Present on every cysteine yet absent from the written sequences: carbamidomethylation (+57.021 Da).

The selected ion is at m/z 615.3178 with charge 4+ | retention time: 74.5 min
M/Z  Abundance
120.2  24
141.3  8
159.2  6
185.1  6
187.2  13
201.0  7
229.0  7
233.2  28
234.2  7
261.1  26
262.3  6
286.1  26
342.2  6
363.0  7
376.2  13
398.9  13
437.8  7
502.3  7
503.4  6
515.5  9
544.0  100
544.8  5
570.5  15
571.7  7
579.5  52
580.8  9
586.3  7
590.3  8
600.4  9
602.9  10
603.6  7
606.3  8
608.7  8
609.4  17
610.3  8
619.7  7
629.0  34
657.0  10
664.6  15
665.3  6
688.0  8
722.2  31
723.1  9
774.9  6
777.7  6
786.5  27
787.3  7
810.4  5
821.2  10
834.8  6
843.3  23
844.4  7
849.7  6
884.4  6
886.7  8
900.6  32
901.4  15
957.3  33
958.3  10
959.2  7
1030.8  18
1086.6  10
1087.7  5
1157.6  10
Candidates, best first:
1. ADVIFLDLEDAVAPDDKEQARK - 99%
Modifications: none | Chemical formula: C107H172N28O38 | Theoretical neutral mass: 2457.2387 Da | Precursor error: +1.4 ppm | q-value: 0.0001 | Protein: CoA ester lyase (mclA, P71503) | Location: 36-57 | Organism: Methylorubrum extorquens | Order not shown by the fragments: A1-D2, P14-E18, Q19-K22
Explained peaks:
120.2 → imm. F
159.2 → a2
187.2 → b2
286.1 → b3
502.3 → y4
544.0 → y9^2
579.5 → y10^2
629.0 → y11^2
664.6 → y12^2
722.2 → y13^2
786.5 → y14^2
843.3 → y15^2
900.6 → y16^2
957.3 → y17^2
1030.8 → y18^2
1086.6 → y9
1087.7 → y9 13C
1157.6 → y10

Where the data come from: The sample was taken from Methylorubrum extorquens PA1. Sample conditions: strain: PA1; material: bacterial cells; setting: in planta (Arabidopsis thaliana phyllosphere). Peptides were produced with trypsin as the protease. Note that the data were acquired on Orbitrap Fusion with HCD fragmentation. Fragment tolerance: 0.5 m/z.